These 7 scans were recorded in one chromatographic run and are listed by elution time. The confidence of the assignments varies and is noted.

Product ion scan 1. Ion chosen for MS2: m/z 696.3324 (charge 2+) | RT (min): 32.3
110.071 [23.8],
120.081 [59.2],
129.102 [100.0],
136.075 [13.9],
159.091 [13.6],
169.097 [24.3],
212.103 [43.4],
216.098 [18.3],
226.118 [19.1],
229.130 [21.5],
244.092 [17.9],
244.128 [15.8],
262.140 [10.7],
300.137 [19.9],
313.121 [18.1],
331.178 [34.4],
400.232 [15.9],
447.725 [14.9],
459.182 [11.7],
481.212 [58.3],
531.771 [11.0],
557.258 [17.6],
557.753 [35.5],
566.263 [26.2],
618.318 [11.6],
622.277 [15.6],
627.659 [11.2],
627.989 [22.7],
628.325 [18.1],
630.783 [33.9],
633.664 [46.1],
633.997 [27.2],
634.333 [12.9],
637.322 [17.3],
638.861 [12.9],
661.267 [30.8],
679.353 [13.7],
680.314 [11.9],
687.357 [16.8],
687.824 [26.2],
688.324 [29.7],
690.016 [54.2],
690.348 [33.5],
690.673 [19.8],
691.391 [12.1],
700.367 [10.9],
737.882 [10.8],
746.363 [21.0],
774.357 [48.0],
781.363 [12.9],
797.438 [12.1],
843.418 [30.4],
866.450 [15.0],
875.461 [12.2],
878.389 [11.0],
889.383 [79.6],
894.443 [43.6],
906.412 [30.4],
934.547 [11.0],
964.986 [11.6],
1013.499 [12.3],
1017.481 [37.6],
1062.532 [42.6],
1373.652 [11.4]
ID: RDNSGMIDKNEL
Reliability: 0.99
Monoisotopic mass: 1390.6511 Da | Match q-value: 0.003 | Protein's organism: Homo sapiens | Residues the ladder does not order: R1-M6
Peak assignments:
110.071 [23.8] (none),
120.081 [59.2] (none),
129.102 [100.0] (none),
136.075 [13.9] (none),
159.091 [13.6] (none),
169.097 [24.3] (none),
212.103 [43.4] (none),
216.098 [18.3] (none),
226.118 [19.1] (none),
229.130 [21.5] (none),
244.092 [17.9] (none),
244.128 [15.8] (none),
262.140 [10.7] (none),
300.137 [19.9] (none),
313.121 [18.1] (none),
331.178 [34.4] (none),
400.232 [15.9] (none),
447.725 [14.9] (none),
459.182 [11.7] (none),
481.212 [58.3] (none),
531.771 [11.0] (none),
557.258 [17.6] (b10-H2O(2+)),
557.753 [35.5] (b10-NH3(2+)),
566.263 [26.2] (b10(2+)),
618.318 [11.6] (y5),
622.277 [15.6] (b11-NH3(2+)),
627.659 [11.2] (none),
627.989 [22.7] (none),
628.325 [18.1] (none),
630.783 [33.9] (b11(2+)),
633.664 [46.1] (none),
633.997 [27.2] (none),
634.333 [12.9] (none),
637.322 [17.3] (none),
638.861 [12.9] (none),
661.267 [30.8] (b6),
679.353 [13.7] (none),
680.314 [11.9] (none),
687.357 [16.8] (none),
687.824 [26.2] (precursor-NH3(2+)),
688.324 [29.7] (precursor-NH3(2+)+i),
690.016 [54.2] (none),
690.348 [33.5] (none),
690.673 [19.8] (none),
691.391 [12.1] (none),
700.367 [10.9] (none),
737.882 [10.8] (none),
746.363 [21.0] (a7),
774.357 [48.0] (b7),
781.363 [12.9] (none),
797.438 [12.1] (none),
843.418 [30.4] (none),
866.450 [15.0] (none),
875.461 [12.2] (none),
878.389 [11.0] (none),
889.383 [79.6] (b8),
894.443 [43.6] (none),
906.412 [30.4] (none),
934.547 [11.0] (none),
964.986 [11.6] (none),
1013.499 [12.3] (none),
1017.481 [37.6] (b9),
1062.532 [42.6] (none),
1373.652 [11.4] (none)

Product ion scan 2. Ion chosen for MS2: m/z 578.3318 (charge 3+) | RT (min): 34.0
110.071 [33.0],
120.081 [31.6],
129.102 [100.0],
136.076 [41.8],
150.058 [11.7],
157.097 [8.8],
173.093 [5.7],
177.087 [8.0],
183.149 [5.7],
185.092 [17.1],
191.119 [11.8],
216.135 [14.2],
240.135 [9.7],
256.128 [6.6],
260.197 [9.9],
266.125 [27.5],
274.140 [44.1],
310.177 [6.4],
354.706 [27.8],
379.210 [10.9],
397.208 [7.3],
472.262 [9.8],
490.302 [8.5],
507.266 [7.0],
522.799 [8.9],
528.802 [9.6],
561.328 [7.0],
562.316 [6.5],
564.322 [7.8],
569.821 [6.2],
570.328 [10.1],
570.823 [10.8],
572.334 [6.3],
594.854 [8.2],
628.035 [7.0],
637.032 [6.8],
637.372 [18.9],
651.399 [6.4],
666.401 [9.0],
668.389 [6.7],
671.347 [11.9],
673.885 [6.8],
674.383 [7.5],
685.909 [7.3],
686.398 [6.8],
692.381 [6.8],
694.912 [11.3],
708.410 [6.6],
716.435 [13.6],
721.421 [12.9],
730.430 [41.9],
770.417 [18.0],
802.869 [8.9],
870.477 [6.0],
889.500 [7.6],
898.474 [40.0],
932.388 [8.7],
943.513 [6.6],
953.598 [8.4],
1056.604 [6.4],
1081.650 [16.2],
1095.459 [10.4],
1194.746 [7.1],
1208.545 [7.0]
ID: GAHLQGGAKRVIISAPSA
Reliability: 0.90
Monoisotopic mass: 1731.9744 Da | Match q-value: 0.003 | Protein's organism: Homo sapiens | Residues the ladder does not order: G1-H3, G6-I12, S17-A18
Peak assignments:
110.071 [33.0] (H immonium),
120.081 [31.6] (none),
129.102 [100.0] (none),
136.076 [41.8] (none),
150.058 [11.7] (none),
157.097 [8.8] (none),
173.093 [5.7] (none),
177.087 [8.0] (y2),
183.149 [5.7] (none),
185.092 [17.1] (none),
191.119 [11.8] (none),
216.135 [14.2] (none),
240.135 [9.7] (none),
256.128 [6.6] (y3-H2O),
260.197 [9.9] (none),
266.125 [27.5] (b3),
274.140 [44.1] (y3),
310.177 [6.4] (none),
354.706 [27.8] (none),
379.210 [10.9] (b4),
397.208 [7.3] (none),
472.262 [9.8] (none),
490.302 [8.5] (none),
507.266 [7.0] (b5),
522.799 [8.9] (none),
528.802 [9.6] (none),
561.328 [7.0] (none),
562.316 [6.5] (none),
564.322 [7.8] (none),
569.821 [6.2] (none),
570.328 [10.1] (none),
570.823 [10.8] (none),
572.334 [6.3] (precursor-H2O(3+)),
594.854 [8.2] (b12(2+)),
628.035 [7.0] (none),
637.032 [6.8] (none),
637.372 [18.9] (none),
651.399 [6.4] (b13(2+)),
666.401 [9.0] (none),
668.389 [6.7] (none),
671.347 [11.9] (none),
673.885 [6.8] (none),
674.383 [7.5] (none),
685.909 [7.3] (b14-H2O(2+)),
686.398 [6.8] (b14-NH3(2+)),
692.381 [6.8] (none),
694.912 [11.3] (b14(2+)),
708.410 [6.6] (none),
716.435 [13.6] (none),
721.421 [12.9] (b15-H2O(2+)),
730.430 [41.9] (b15(2+)),
770.417 [18.0] (none),
802.869 [8.9] (none),
870.477 [6.0] (none),
889.500 [7.6] (none),
898.474 [40.0] (none),
932.388 [8.7] (none),
943.513 [6.6] (none),
953.598 [8.4] (none),
1056.604 [6.4] (none),
1081.650 [16.2] (none),
1095.459 [10.4] (none),
1194.746 [7.1] (none),
1208.545 [7.0] (none)

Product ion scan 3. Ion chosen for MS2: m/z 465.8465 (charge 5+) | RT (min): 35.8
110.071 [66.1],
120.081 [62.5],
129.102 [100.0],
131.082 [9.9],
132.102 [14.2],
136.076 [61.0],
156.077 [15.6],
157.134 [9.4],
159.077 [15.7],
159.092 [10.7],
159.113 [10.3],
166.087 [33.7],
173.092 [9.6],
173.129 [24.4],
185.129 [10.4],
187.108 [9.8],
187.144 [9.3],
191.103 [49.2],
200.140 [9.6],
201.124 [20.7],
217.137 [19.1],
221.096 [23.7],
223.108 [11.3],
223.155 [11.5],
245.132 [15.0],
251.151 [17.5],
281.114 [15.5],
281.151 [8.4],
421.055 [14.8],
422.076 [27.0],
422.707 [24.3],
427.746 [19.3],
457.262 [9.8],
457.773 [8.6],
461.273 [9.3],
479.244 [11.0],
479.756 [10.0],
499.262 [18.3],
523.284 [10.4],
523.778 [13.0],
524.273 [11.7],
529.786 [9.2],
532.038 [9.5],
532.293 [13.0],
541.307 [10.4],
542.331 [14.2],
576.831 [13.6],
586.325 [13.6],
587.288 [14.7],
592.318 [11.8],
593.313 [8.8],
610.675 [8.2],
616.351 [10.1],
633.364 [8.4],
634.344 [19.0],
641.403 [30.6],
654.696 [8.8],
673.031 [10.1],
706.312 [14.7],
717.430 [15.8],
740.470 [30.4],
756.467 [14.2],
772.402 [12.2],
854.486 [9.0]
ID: HLGSTPHNLTDANIHELARKT
Reliability: 0.90
Monoisotopic mass: 2324.1985 Da | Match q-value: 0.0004 | Protein's organism: Homo sapiens | Residues the ladder does not order: H1-L2, G3-P6, H7-N8, N13-I14, E16-T21
Peak assignments:
110.071 [66.1] (H immonium),
120.081 [62.5] (none),
129.102 [100.0] (none),
131.082 [9.9] (none),
132.102 [14.2] (none),
136.076 [61.0] (none),
156.077 [15.6] (none),
157.134 [9.4] (none),
159.077 [15.7] (none),
159.092 [10.7] (none),
159.113 [10.3] (none),
166.087 [33.7] (none),
173.092 [9.6] (none),
173.129 [24.4] (none),
185.129 [10.4] (none),
187.108 [9.8] (none),
187.144 [9.3] (none),
191.103 [49.2] (none),
200.140 [9.6] (none),
201.124 [20.7] (none),
217.137 [19.1] (none),
221.096 [23.7] (none),
223.108 [11.3] (none),
223.155 [11.5] (a2),
245.132 [15.0] (none),
251.151 [17.5] (b2),
281.114 [15.5] (none),
281.151 [8.4] (none),
421.055 [14.8] (none),
422.076 [27.0] (none),
422.707 [24.3] (b8(2+)),
427.746 [19.3] (y7(2+)),
457.262 [9.8] (none),
457.773 [8.6] (none),
461.273 [9.3] (none),
479.244 [11.0] (b9(2+)),
479.756 [10.0] (none),
499.262 [18.3] (none),
523.284 [10.4] (none),
523.778 [13.0] (none),
524.273 [11.7] (none),
529.786 [9.2] (none),
532.038 [9.5] (none),
532.293 [13.0] (none),
541.307 [10.4] (y9(2+)),
542.331 [14.2] (none),
576.831 [13.6] (y10(2+)),
586.325 [13.6] (none),
587.288 [14.7] (b11(2+)),
592.318 [11.8] (none),
593.313 [8.8] (b6),
610.675 [8.2] (none),
616.351 [10.1] (none),
633.364 [8.4] (none),
634.344 [19.0] (y11(2+)),
641.403 [30.6] (none),
654.696 [8.8] (none),
673.031 [10.1] (none),
706.312 [14.7] (none),
717.430 [15.8] (y6),
740.470 [30.4] (none),
756.467 [14.2] (none),
772.402 [12.2] (none),
854.486 [9.0] (y7)

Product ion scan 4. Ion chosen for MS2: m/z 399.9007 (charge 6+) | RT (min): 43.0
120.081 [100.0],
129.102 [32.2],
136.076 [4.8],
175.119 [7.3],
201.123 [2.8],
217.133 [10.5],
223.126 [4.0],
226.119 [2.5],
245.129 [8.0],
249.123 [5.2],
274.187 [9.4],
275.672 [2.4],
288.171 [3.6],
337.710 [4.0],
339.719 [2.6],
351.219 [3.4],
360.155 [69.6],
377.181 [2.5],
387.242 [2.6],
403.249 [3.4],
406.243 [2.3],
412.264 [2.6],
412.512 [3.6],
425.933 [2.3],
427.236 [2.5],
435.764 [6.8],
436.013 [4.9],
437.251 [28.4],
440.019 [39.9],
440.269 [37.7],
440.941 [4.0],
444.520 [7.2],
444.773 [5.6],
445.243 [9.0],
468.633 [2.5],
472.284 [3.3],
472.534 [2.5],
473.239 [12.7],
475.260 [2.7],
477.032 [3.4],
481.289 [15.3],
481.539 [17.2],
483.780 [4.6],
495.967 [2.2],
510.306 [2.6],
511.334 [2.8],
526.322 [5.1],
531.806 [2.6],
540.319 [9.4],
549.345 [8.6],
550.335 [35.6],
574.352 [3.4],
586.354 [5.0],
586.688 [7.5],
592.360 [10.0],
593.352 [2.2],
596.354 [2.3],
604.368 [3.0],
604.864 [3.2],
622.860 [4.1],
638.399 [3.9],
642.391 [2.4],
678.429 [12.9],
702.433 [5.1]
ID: PFDLFENKKKKNNIKLYVR
Reliability: 0.99
Monoisotopic mass: 2393.3583 Da | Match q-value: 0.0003 | Residues the ladder does not order: P1-F2, N12-I14
Peak assignments:
120.081 [100.0] (F immonium),
129.102 [32.2] (none),
136.076 [4.8] (Y immonium),
175.119 [7.3] (y1),
201.123 [2.8] (none),
217.133 [10.5] (a2),
223.126 [4.0] (none),
226.119 [2.5] (none),
245.129 [8.0] (b2),
249.123 [5.2] (none),
274.187 [9.4] (y2),
275.672 [2.4] (y4(2+)),
288.171 [3.6] (none),
337.710 [4.0] (none),
339.719 [2.6] (y5(2+)),
351.219 [3.4] (none),
360.155 [69.6] (b3),
377.181 [2.5] (none),
387.242 [2.6] (none),
403.249 [3.4] (none),
406.243 [2.3] (none),
412.264 [2.6] (none),
412.512 [3.6] (none),
425.933 [2.3] (y10(3+)),
427.236 [2.5] (none),
435.764 [6.8] (none),
436.013 [4.9] (none),
437.251 [28.4] (y3),
440.019 [39.9] (none),
440.269 [37.7] (none),
440.941 [4.0] (none),
444.520 [7.2] (none),
444.773 [5.6] (y7-NH3(2+)),
445.243 [9.0] (a4),
468.633 [2.5] (y11(3+)),
472.284 [3.3] (none),
472.534 [2.5] (none),
473.239 [12.7] (b4),
475.260 [2.7] (none),
477.032 [3.4] (none),
481.289 [15.3] (none),
481.539 [17.2] (none),
483.780 [4.6] (none),
495.967 [2.2] (none),
510.306 [2.6] (y8(2+)),
511.334 [2.8] (y12(3+)),
526.322 [5.1] (none),
531.806 [2.6] (none),
540.319 [9.4] (none),
549.345 [8.6] (y13(3+)),
550.335 [35.6] (y4),
574.352 [3.4] (y9(2+)),
586.354 [5.0] (none),
586.688 [7.5] (none),
592.360 [10.0] (y14(3+)),
593.352 [2.2] (none),
596.354 [2.3] (none),
604.368 [3.0] (none),
604.864 [3.2] (none),
622.860 [4.1] (none),
638.399 [3.9] (y10(2+)),
642.391 [2.4] (none),
678.429 [12.9] (y5),
702.433 [5.1] (none)

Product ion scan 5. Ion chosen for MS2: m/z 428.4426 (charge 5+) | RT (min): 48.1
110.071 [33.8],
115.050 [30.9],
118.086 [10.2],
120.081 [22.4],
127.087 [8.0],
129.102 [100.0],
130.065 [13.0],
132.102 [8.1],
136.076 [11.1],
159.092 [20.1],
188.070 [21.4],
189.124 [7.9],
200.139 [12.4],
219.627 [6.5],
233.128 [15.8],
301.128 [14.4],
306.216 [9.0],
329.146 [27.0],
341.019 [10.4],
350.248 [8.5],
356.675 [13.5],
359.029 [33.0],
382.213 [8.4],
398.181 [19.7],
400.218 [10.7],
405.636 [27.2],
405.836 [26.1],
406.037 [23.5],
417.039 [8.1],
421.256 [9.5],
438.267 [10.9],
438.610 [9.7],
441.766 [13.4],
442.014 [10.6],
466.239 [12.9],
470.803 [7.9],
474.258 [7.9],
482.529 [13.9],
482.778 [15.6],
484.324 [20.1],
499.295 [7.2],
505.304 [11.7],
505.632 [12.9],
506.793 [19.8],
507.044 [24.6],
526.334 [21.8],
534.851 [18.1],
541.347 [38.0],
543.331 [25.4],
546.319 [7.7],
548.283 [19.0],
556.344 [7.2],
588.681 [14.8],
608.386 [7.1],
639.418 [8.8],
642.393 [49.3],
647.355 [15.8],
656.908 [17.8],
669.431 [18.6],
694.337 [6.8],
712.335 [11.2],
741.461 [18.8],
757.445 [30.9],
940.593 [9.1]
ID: GGPYHIGGSPFKAKVTGPRLV
Reliability: 0.99
Monoisotopic mass: 2137.1796 Da | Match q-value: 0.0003 | Protein's organism: Homo sapiens | Residues the ladder does not order: P3-Y4, H5-I6, G7-S9, A13-K14, P18-L20
Peak assignments:
110.071 [33.8] (H immonium),
115.050 [30.9] (b2),
118.086 [10.2] (y1),
120.081 [22.4] (F immonium),
127.087 [8.0] (none),
129.102 [100.0] (none),
130.065 [13.0] (none),
132.102 [8.1] (none),
136.076 [11.1] (Y immonium),
159.092 [20.1] (none),
188.070 [21.4] (none),
189.124 [7.9] (none),
200.139 [12.4] (none),
219.627 [6.5] (none),
233.128 [15.8] (none),
301.128 [14.4] (none),
306.216 [9.0] (none),
329.146 [27.0] (none),
341.019 [10.4] (none),
350.248 [8.5] (none),
356.675 [13.5] (none),
359.029 [33.0] (none),
382.213 [8.4] (none),
398.181 [19.7] (int. PYH),
400.218 [10.7] (none),
405.636 [27.2] (y19(5+)),
405.836 [26.1] (y19(5+)+i),
406.037 [23.5] (y19(5+)+2i),
417.039 [8.1] (y20(5+)),
421.256 [9.5] (none),
438.267 [10.9] (none),
438.610 [9.7] (none),
441.766 [13.4] (none),
442.014 [10.6] (none),
466.239 [12.9] (none),
470.803 [7.9] (y9(2+)),
474.258 [7.9] (none),
482.529 [13.9] (none),
482.778 [15.6] (none),
484.324 [20.1] (y4),
499.295 [7.2] (none),
505.304 [11.7] (y15(3+)),
505.632 [12.9] (none),
506.793 [19.8] (none),
507.044 [24.6] (none),
526.334 [21.8] (y10-NH3(2+)),
534.851 [18.1] (y10(2+)),
541.347 [38.0] (y5),
543.331 [25.4] (none),
546.319 [7.7] (none),
548.283 [19.0] (none),
556.344 [7.2] (none),
588.681 [14.8] (y17(3+)),
608.386 [7.1] (y11(2+)),
639.418 [8.8] (none),
642.393 [49.3] (y6),
647.355 [15.8] (none),
656.908 [17.8] (y12(2+)),
669.431 [18.6] (none),
694.337 [6.8] (none),
712.335 [11.2] (none),
741.461 [18.8] (y7),
757.445 [30.9] (y15(2+)),
940.593 [9.1] (y9)

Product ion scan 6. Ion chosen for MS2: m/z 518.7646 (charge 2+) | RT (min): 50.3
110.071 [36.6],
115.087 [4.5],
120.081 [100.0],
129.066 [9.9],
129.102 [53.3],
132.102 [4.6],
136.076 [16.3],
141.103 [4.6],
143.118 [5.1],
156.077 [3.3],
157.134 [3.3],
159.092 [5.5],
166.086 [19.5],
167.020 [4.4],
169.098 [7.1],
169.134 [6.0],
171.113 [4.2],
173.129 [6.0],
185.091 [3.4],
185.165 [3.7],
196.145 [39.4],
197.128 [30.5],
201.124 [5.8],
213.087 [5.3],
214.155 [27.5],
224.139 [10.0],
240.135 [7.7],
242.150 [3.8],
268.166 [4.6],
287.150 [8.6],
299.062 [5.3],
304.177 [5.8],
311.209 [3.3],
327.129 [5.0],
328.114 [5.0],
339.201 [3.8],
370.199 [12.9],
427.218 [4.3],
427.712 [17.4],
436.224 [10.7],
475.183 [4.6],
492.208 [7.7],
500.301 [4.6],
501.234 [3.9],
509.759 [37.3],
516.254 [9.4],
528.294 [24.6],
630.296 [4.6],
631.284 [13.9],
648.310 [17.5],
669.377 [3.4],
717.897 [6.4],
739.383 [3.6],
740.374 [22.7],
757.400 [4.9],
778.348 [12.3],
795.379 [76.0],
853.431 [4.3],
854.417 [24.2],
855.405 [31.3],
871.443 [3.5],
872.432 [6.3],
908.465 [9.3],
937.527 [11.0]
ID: QIFRPDNF
Reliability: 0.50
Could also be: QLFRPDNF (prob. 0.50)
Mass alone cannot separate the I and L versions.
Peak assignments (top candidate):
110.071 [36.6] (none),
115.087 [4.5] (none),
120.081 [100.0] (F immonium),
129.066 [9.9] (none),
129.102 [53.3] (none),
132.102 [4.6] (none),
136.076 [16.3] (none),
141.103 [4.6] (none),
143.118 [5.1] (none),
156.077 [3.3] (none),
157.134 [3.3] (none),
159.092 [5.5] (none),
166.086 [19.5] (y1),
167.020 [4.4] (none),
169.098 [7.1] (none),
169.134 [6.0] (none),
171.113 [4.2] (none),
173.129 [6.0] (none),
185.091 [3.4] (int. PD-CO),
185.165 [3.7] (none),
196.145 [39.4] (none),
197.128 [30.5] (none),
201.124 [5.8] (none),
213.087 [5.3] (int. PD),
214.155 [27.5] (a2),
224.139 [10.0] (b2-H2O),
240.135 [7.7] (none),
242.150 [3.8] (b2),
268.166 [4.6] (none),
287.150 [8.6] (none),
299.062 [5.3] (none),
304.177 [5.8] (int. FR),
311.209 [3.3] (none),
327.129 [5.0] (int. PDN),
328.114 [5.0] (none),
339.201 [3.8] (none),
370.199 [12.9] (b6-H2O(2+)),
427.218 [4.3] (b7-H2O(2+)),
427.712 [17.4] (b7-NH3(2+)),
436.224 [10.7] (b7(2+)),
475.183 [4.6] (y4-NH3),
492.208 [7.7] (y4),
500.301 [4.6] (none),
501.234 [3.9] (none),
509.759 [37.3] (precursor-H2O(2+)),
516.254 [9.4] (int. FRPD),
528.294 [24.6] (b4-NH3),
630.296 [4.6] (y5-H2O),
631.284 [13.9] (y5-NH3),
648.310 [17.5] (y5),
669.377 [3.4] (none),
717.897 [6.4] (none),
739.383 [3.6] (b6-H2O),
740.374 [22.7] (b6-NH3),
757.400 [4.9] (b6),
778.348 [12.3] (y6-NH3),
795.379 [76.0] (y6),
853.431 [4.3] (b7-H2O),
854.417 [24.2] (b7-NH3),
855.405 [31.3] (none),
871.443 [3.5] (b7),
872.432 [6.3] (none),
908.465 [9.3] (y7),
937.527 [11.0] (none)

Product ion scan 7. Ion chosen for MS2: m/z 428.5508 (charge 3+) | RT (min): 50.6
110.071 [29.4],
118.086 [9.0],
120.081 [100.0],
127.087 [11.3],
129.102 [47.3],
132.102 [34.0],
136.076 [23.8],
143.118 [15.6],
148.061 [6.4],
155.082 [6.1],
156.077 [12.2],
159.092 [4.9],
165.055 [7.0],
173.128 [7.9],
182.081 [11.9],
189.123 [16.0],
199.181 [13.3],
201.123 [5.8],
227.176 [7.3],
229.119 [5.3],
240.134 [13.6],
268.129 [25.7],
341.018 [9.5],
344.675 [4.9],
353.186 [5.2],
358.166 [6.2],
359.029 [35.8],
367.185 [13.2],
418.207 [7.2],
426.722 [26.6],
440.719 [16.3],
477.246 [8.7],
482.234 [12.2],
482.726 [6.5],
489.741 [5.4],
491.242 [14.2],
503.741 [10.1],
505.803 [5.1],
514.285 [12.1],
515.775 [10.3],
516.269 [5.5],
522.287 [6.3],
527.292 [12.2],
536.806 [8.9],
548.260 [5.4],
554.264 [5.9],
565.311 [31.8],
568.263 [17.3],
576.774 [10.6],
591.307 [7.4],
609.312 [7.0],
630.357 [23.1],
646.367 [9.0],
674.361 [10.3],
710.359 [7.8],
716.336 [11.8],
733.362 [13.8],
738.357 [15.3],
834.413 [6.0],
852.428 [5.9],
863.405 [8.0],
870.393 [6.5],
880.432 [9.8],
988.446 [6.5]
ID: KDREGFFTNGL
Reliability: 0.99
Monoisotopic mass: 1282.6306 Da | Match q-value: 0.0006 | Protein's organism: Homo sapiens | Residues the ladder does not order: K1-F6
Peak assignments:
110.071 [29.4] (none),
118.086 [9.0] (none),
120.081 [100.0] (F immonium),
127.087 [11.3] (none),
129.102 [47.3] (none),
132.102 [34.0] (y1),
136.076 [23.8] (none),
143.118 [15.6] (none),
148.061 [6.4] (none),
155.082 [6.1] (none),
156.077 [12.2] (none),
159.092 [4.9] (none),
165.055 [7.0] (none),
173.128 [7.9] (none),
182.081 [11.9] (none),
189.123 [16.0] (y2),
199.181 [13.3] (none),
201.123 [5.8] (none),
227.176 [7.3] (none),
229.119 [5.3] (none),
240.134 [13.6] (none),
268.129 [25.7] (none),
341.018 [9.5] (none),
344.675 [4.9] (none),
353.186 [5.2] (none),
358.166 [6.2] (none),
359.029 [35.8] (none),
367.185 [13.2] (b6(2+)),
418.207 [7.2] (none),
426.722 [26.6] (none),
440.719 [16.3] (b7(2+)),
477.246 [8.7] (none),
482.234 [12.2] (b8-H2O(2+)),
482.726 [6.5] (b8-NH3(2+)),
489.741 [5.4] (none),
491.242 [14.2] (b8(2+)),
503.741 [10.1] (none),
505.803 [5.1] (none),
514.285 [12.1] (none),
515.775 [10.3] (none),
516.269 [5.5] (none),
522.287 [6.3] (none),
527.292 [12.2] (none),
536.806 [8.9] (none),
548.260 [5.4] (b9(2+)),
554.264 [5.9] (none),
565.311 [31.8] (none),
568.263 [17.3] (b10-NH3(2+)),
576.774 [10.6] (b10(2+)),
591.307 [7.4] (none),
609.312 [7.0] (none),
630.357 [23.1] (none),
646.367 [9.0] (none),
674.361 [10.3] (none),
710.359 [7.8] (none),
716.336 [11.8] (b6-NH3),
733.362 [13.8] (b6),
738.357 [15.3] (none),
834.413 [6.0] (none),
852.428 [5.9] (none),
863.405 [8.0] (b7-NH3),
870.393 [6.5] (none),
880.432 [9.8] (b7),
988.446 [6.5] (none)

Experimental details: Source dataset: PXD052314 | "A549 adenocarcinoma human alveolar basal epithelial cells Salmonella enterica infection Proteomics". Species in the dataset: Escherichia coli and Homo sapiens. Protease digestion: not performed. Fragmentation was carried out by HCD, with Orbitrap Exploris 480 as the instrument.